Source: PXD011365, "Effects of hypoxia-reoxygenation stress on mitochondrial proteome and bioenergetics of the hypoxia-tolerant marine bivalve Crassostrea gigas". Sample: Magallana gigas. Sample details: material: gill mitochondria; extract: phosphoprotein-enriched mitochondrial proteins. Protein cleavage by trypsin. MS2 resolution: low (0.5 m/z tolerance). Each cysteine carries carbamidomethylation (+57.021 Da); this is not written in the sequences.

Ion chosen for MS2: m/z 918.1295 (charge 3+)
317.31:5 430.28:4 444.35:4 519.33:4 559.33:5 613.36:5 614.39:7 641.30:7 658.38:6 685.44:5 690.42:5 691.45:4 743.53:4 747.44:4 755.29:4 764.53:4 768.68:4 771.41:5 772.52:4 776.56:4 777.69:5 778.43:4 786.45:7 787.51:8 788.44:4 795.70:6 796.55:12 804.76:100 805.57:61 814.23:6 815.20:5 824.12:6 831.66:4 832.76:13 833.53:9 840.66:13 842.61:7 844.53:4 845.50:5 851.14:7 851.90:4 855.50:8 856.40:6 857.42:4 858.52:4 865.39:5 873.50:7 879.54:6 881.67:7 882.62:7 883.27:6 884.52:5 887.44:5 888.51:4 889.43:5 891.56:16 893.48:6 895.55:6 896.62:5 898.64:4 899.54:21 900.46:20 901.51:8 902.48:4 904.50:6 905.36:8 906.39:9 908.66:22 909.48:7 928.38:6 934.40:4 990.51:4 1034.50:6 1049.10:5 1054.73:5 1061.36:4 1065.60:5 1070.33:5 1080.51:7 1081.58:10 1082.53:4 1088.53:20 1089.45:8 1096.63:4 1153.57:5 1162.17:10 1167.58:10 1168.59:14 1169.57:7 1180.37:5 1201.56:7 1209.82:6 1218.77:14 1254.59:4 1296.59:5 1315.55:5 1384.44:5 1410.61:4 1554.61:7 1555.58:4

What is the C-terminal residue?
Arginine, i.e. R.

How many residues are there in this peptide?
27 residues in total.

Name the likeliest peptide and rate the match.
KMASLTSGFSGADIANICNEAALIAAR (99%)

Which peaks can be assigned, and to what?
1088.53: y(10)
1168.59: y(23)++
1218.77: b(24)++
832.76: b(17)++
796.55: y(8)-H2O
1162.17: b(23)++
906.39: b(9)-NH3 or y(18)-H2O++
1089.45: y(10) iso1
1201.56: y(11)
1034.50: b(20)++
928.38: y(9)
1315.55: y(12)
685.44: y(7)
430.28: y(4)

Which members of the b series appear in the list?
b17, b20, b23 and b24.

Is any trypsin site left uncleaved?
1, on the C-terminal side of K1.

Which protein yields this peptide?
AFG3-like protein 2 (CGI_10019392, K1PNC7), residues 523 to 549 (not unique: other genes encoding it, 3).

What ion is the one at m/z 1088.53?
Ion: y(10). m/z: 1088.53. Corresponds to the last 10 residues (CNEAALIAAR), charge 1+.